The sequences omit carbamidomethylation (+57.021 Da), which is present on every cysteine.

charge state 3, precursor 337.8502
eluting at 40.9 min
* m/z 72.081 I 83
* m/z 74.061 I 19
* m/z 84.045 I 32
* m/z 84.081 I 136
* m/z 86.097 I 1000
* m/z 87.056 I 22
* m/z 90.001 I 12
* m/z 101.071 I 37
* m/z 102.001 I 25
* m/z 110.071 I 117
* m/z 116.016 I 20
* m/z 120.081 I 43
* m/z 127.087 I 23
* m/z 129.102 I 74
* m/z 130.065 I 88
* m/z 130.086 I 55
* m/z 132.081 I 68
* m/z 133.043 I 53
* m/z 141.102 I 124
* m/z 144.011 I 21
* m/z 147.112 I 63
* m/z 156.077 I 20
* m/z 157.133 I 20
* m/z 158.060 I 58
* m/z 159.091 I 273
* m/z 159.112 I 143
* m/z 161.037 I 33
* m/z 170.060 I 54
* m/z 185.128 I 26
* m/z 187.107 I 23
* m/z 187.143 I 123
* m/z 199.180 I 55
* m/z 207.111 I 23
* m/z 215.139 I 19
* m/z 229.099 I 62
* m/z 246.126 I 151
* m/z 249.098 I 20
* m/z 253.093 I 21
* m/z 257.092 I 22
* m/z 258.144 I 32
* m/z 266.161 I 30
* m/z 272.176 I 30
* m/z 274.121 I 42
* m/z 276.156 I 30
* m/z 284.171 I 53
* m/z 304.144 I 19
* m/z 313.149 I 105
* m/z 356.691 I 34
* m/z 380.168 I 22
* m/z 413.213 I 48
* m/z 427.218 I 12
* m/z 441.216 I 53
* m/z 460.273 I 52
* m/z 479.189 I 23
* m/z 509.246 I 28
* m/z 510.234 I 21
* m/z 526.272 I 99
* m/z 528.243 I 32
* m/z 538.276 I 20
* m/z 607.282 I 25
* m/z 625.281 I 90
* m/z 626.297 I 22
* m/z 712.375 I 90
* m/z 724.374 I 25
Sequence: IWSVNQHK
Conf.: 0.95
Modifications: none | Monoisotopic mass: 1010.5298 Da | Precursor error: -1.0 ppm | Explained intensity: 58% | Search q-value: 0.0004 | Source protein: WD repeat-containing protein 48 (Wdr48, Q8BH57) | Residues the ladder does not order: I1-W2, S3-V4, N5-Q6
Ion assignments: Imm-V 72.081; y1++ 74.061; Imm-Q-NH3 84.045; Imm-K-NH3 84.081; Imm-L/I 86.097; Imm-N 87.056; Imm-Q 101.071; Imm-H 110.071; y1-H2O 129.102; y1-NH3 130.086; y1 147.112; Imm-W 159.091; internal SV-CO 159.112; internal SV 187.107; y2-H2O 266.161; a2 272.176; y2 284.171; y6++ 356.691; internal NQH 380.168; y7-NH3++ 441.216; y4-NH3 509.246; y4 526.272; y6 712.375

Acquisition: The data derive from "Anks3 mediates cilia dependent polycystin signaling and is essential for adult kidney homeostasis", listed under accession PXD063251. Material from Mus musculus was analysed. Sample details: strain: Pkd1 flox/flox; Pax8rtTA; TetOCre; material: primary kidney cell culture; extract: anti-Anks3 immunoprecipitate, 75 kDa gel band. The protease used was trypsin. Run on Q Exactive Plus.